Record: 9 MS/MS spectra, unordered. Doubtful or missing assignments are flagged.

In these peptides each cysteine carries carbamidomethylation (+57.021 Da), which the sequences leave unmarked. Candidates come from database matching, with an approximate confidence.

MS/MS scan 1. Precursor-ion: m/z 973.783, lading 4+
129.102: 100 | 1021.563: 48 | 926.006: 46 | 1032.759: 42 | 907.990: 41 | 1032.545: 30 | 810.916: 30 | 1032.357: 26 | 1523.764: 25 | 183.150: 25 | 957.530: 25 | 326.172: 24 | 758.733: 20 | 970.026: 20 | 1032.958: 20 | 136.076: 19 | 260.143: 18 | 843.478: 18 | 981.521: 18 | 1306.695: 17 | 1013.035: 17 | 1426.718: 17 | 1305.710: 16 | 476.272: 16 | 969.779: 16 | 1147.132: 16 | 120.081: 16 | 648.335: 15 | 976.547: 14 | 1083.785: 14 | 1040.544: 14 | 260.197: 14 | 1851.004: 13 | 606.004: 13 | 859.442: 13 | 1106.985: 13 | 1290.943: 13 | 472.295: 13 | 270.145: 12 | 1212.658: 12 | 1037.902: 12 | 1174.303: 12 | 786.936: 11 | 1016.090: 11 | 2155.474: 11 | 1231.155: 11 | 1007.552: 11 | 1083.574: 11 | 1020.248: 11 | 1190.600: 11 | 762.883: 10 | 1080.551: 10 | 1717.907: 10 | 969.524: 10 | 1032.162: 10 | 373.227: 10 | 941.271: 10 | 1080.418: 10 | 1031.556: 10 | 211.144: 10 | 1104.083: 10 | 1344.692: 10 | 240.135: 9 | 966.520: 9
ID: MKIVVKKLQGGECTLEVQPATYISEIKQMISEKL 90%
Formula: C172H295N43O52S3 | Calculated mass: 3891.0923 Da | Bond coverage: 12 of 33 | Protein's organism: Trichoplusia ni | Residues whose order the peaks leave open: M1-K2, V5-T14, P19-I23, S24-I26, K27-I30, S31-E32, K33-L34
Peaks accounted for: 1021.563 is b18(2+), 926.006 is y16(2+), 907.990 is b16(2+), 957.530 is b17(2+), 970.026 is precursor-NH3(4+) iso2, 136.076 is imm. Y, 260.143 is b2, 843.478 is b15(2+), 981.521 is y17-NH3(2+), 1013.035 is b18-NH3(2+), 1305.710 is y11, 476.272 is y4, 969.779 is precursor-NH3(4+) iso1, 1147.132 is b21-H2O(2+), 976.547 is y8, 260.197 is y2, 1851.004 is y16, 472.295 is b4, 270.145 is int PAT, 786.936 is b14(2+), 969.524 is precursor-NH3(4+), 373.227 is b3, 1104.083 is y19(2+)

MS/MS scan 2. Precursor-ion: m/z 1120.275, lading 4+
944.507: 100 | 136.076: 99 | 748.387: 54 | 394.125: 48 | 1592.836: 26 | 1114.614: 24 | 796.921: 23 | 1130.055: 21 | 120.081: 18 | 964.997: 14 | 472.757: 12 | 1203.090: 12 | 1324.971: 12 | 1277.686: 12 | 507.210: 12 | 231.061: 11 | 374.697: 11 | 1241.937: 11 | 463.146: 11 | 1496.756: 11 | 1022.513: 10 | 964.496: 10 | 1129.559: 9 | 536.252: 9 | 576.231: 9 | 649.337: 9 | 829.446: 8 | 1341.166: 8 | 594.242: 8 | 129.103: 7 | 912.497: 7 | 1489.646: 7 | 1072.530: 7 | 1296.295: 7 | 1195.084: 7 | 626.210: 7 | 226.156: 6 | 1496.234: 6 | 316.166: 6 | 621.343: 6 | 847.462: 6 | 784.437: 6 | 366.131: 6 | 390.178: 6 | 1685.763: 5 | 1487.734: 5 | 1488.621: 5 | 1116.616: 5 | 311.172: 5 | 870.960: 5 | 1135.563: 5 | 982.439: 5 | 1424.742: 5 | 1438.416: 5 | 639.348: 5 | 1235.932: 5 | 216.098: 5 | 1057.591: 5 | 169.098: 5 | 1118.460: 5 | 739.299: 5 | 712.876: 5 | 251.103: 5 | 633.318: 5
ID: DDYLSYSCASPKTPVNFQFNTDTSFPAFYGIPVPNQRHP 90%
Formula: C204H289N51O62S | Calculated mass: 4477.0750 Da | Bond coverage: 17 of 38 | Protein's organism: Trichoplusia ni | Residues whose order the peaks leave open: Y6-T13, P14-Q18, T21-D22, T23-F25, P26-A27, P34-P39
Peaks accounted for: 944.507 is y8, 136.076 is imm. Y, 748.387 is y6, 394.125 is b3, 1592.836 is y14, 1114.614 is y10, 796.921 is y14(2+), 1130.055 is y20(2+) iso1, 120.081 is imm. F, 964.997 is y17(2+) iso1, 472.757 is y8(2+), 1203.090 is y21(2+), 1277.686 is y11, 507.210 is b4, 231.061 is b2, 374.697 is y6(2+), 964.496 is y17(2+), 1129.559 is y20(2+), 536.252 is int PAFYG, 576.231 is b5-H2O, 649.337 is int PAFYGI, 594.242 is b5, 1072.530 is y19(2+), 226.156 is int PK, 316.166 is int FPA, 847.462 is y7, 366.131 is a3, 390.178 is int NFQ, 1488.621 is b13, 311.172 is int PVN, 1424.742 is y12, 639.348 is y11(2+), 216.098 is int NT, 1057.591 is y9, 169.098 is int PA, 739.299 is b6-H2O, 712.876 is y12(2+), 251.103 is int SY

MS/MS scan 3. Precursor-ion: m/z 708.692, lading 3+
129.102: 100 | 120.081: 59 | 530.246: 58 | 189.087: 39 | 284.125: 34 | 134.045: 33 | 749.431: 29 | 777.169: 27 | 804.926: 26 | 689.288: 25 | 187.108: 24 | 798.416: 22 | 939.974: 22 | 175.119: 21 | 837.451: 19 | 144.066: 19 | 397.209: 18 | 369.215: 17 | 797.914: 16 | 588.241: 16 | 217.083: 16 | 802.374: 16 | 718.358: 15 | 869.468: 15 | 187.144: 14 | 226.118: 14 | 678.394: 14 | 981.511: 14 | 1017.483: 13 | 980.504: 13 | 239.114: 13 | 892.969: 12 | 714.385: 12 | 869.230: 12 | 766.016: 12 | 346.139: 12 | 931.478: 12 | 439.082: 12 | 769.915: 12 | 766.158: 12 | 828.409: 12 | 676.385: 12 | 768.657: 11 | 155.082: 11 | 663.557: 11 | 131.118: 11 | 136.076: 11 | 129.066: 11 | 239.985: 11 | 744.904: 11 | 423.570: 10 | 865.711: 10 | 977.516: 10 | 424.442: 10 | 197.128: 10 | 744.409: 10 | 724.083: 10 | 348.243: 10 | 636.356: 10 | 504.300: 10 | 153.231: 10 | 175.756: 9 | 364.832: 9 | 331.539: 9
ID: DTFSHTLVDKSLLHPGEID 90%
Formula: C94H146N24O32 | Calculated mass: 2123.0535 Da | Bond coverage: 8 of 18 | Protein's organism: Trichoplusia ni | Residues whose order the peaks leave open: D1-T2, F3-S4, V8-K10, S11-H14, P15-I18
Peaks accounted for: 120.081 is imm. F, 530.246 is y5, 189.087 is a2, 284.125 is int PGE, 134.045 is y1, 689.288 is b6, 798.416 is b14(2+) iso1, 837.451 is y15(2+), 397.209 is int PGEI, 797.914 is b14(2+), 588.241 is b5, 217.083 is b2, 802.374 is b7, 981.511 is y9 iso1, 980.504 is y9, 346.139 is b3-H2O

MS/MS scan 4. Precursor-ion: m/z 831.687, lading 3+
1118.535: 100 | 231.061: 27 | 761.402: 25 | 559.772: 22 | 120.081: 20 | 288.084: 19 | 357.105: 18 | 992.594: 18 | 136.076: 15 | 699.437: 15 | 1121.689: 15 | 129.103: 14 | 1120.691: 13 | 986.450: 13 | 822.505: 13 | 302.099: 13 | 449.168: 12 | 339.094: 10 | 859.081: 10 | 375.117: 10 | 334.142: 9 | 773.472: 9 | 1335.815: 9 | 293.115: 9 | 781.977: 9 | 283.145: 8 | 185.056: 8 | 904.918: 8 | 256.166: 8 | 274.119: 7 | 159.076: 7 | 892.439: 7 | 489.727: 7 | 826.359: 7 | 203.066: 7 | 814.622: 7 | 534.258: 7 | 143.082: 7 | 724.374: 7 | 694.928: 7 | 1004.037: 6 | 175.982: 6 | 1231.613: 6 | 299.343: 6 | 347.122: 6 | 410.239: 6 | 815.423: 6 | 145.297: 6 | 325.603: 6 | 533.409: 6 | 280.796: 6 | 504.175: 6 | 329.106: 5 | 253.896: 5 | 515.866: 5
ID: DDGSFYEFGEDIPEMPERKMT 90%
Formula: C108H157N25O39S2 | Calculated mass: 2492.0512 Da | Bond coverage: 9 of 20 | Protein's organism: Trichoplusia ni | Residues whose order the peaks leave open: E7-D11, P13-E14, P16-T21
Peaks accounted for: 1118.535 is y9, 231.061 is b2, 761.402 is y6, 559.772 is y9(2+), 120.081 is imm. F, 288.084 is b3, 357.105 is b4-H2O, 136.076 is imm. Y, 986.450 is y16(2+), 302.099 is int GED, 449.168 is int FGED, 375.117 is b4, 334.142 is int EFG, 293.115 is int YE, 904.918 is y15(2+), 892.439 is y7, 203.066 is a2, 1231.613 is y10, 347.122 is a4, 504.175 is b5-H2O

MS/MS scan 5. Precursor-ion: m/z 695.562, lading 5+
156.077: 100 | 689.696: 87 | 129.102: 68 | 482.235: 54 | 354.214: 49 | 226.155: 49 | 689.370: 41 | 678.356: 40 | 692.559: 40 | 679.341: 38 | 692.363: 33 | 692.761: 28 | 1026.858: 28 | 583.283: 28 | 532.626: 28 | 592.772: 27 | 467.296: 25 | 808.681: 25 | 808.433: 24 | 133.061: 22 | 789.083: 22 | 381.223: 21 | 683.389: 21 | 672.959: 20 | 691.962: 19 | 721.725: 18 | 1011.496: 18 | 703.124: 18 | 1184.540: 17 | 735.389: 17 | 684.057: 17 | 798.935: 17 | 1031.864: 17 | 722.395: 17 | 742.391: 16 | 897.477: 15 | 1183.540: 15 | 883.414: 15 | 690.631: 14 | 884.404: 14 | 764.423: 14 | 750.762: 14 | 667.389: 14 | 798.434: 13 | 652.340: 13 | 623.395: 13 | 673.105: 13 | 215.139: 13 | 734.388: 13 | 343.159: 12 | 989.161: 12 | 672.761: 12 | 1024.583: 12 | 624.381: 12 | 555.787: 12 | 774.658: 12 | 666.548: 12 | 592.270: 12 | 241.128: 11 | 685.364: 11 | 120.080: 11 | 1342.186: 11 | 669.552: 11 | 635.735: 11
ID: DQWRPAEKVTQKKPKDNLKPEGDFEQPKH 90%
Formula: C154H241N45O47 | Calculated mass: 3472.7852 Da | Bond coverage: 10 of 28 | Protein's organism: Trichoplusia ni | Residues whose order the peaks leave open: D1-E7, T10-K12, P14-L18, P20-E25, P27-K28
Peaks accounted for: 156.077 is y1, 354.214 is int QPK, 532.626 is b13(3+), 381.223 is y3, 691.962 is precursor-H2O(5+), 721.725 is b18(3+), 1011.496 is b8, 1184.540 is y10 iso1, 798.935 is b13(2+) iso1, 1031.864 is b26(3+), 1183.540 is y10, 883.414 is b7, 764.423 is b19(3+), 798.434 is b13(2+), 734.388 is b12(2+), 343.159 is int DNL, 989.161 is b25(3+), 555.787 is b9(2+), 592.270 is y10(2+), 120.080 is imm. F

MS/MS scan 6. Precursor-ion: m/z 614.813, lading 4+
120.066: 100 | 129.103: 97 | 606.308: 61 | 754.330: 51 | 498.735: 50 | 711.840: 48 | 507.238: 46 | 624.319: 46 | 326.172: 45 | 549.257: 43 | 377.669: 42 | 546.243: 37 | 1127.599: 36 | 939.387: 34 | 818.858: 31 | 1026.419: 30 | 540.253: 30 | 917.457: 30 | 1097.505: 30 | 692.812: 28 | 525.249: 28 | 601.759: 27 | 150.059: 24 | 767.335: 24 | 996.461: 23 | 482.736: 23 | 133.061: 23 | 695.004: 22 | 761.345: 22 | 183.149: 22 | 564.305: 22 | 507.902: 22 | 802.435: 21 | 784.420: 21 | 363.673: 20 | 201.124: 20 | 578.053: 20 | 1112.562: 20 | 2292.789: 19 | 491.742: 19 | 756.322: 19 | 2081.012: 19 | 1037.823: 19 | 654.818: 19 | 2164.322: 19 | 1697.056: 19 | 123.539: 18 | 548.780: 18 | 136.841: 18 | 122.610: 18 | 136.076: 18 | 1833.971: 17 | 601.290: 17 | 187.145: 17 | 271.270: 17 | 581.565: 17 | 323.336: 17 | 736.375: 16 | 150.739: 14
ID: DCKNVHIETPIDIKKSEDTIT 90%
Formula: C104H174N28O38S | Calculated mass: 2455.2265 Da | Bond coverage: 6 of 20 | Protein's organism: Trichoplusia ni | Residues whose order the peaks leave open: D1-H6, I7-E8, P10-D12, I13-T19
Peaks accounted for: 120.066 is y1, 754.330 is b6, 498.735 is b8(2+), 711.840 is b12(2+), 326.172 is int PID, 549.257 is b9(2+), 377.669 is b6(2+), 540.253 is b9-H2O(2+), 1097.505 is b9, 996.461 is b8, 1112.562 is b19(2+)

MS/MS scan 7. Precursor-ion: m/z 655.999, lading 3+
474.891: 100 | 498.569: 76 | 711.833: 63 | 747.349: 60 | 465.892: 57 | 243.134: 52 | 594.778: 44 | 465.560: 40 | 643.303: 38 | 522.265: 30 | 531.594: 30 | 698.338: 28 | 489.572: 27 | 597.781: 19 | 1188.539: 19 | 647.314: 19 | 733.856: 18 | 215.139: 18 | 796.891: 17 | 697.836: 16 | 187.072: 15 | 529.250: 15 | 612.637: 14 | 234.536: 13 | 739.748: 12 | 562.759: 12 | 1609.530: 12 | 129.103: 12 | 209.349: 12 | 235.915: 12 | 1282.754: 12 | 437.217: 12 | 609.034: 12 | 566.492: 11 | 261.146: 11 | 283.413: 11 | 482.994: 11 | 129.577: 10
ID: DAIHYMTREAPHAVIEL 99%
Formula: C87H136N24O26S | Calculated mass: 1964.9778 Da | Bond coverage: 8 of 16 | Residues whose order the peaks leave open: D1-A2, I3-H4, Y5-A10, E16-L17
Peaks accounted for: 711.833 is b12(2+), 747.349 is b13(2+), 243.134 is y2-H2O, 594.778 is b10(2+), 643.303 is b11(2+), 1188.539 is b10, 796.891 is b14(2+), 187.072 is b2, 437.217 is b4, 261.146 is y2

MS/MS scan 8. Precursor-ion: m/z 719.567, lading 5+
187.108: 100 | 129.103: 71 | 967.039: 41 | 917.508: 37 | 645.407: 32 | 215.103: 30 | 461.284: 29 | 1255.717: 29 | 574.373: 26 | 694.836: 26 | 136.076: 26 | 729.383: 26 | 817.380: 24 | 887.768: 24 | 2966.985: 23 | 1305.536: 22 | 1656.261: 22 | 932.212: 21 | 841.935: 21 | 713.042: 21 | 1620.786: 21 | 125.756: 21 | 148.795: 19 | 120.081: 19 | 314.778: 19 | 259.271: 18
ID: DVQTSTYNTKCSYLVDVQVHPEWVVAIGTKR 60% / other 40%
Peaks accounted for: 187.108 is a2, 967.039 is y17(2+), 917.508 is y16(2+), 645.407 is y6, 215.103 is b2, 461.284 is y4, 1255.717 is y11, 574.373 is y5, 136.076 is imm. Y

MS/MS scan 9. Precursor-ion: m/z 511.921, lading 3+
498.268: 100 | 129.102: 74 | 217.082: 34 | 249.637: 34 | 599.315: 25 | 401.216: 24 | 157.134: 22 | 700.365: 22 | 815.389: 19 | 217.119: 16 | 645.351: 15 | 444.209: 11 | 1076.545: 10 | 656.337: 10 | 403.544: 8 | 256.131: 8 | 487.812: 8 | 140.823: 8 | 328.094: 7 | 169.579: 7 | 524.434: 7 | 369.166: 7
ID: DEKAFKDTTPPRE 99%
Formula: C66H104N18O24 | Calculated mass: 1532.7471 Da | Bond coverage: 7 of 12 | Protein's organism: Trichoplusia ni | Residues whose order the peaks leave open: D1-E2, K3-A4, F5-K6, P11-E13
Peaks accounted for: 498.268 is y4, 217.082 is a2, 249.637 is y4(2+), 599.315 is y5, 401.216 is y3, 700.365 is y6, 815.389 is y7, 645.351 is y11(2+), 444.209 is b4

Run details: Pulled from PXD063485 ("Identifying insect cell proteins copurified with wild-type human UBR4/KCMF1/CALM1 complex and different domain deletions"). Species sampled: Trichoplusia ni. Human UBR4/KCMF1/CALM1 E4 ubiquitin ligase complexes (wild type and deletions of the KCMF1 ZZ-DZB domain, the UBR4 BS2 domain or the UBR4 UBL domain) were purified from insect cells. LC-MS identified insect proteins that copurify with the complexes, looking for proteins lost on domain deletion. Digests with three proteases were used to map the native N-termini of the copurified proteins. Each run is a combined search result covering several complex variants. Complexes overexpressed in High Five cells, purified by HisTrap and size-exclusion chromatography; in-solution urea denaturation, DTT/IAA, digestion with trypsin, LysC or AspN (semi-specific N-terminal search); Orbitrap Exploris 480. Conditions of this sample: strain: High Five cells; material: purified recombinant human UBR4/KCMF1/CALM1 complex with copurified insect proteins; extract: HisTrap affinity and size-exclusion purification. Digestion protease: Asp-N. Spectra from Orbitrap Exploris 480, fragmentation method HCD.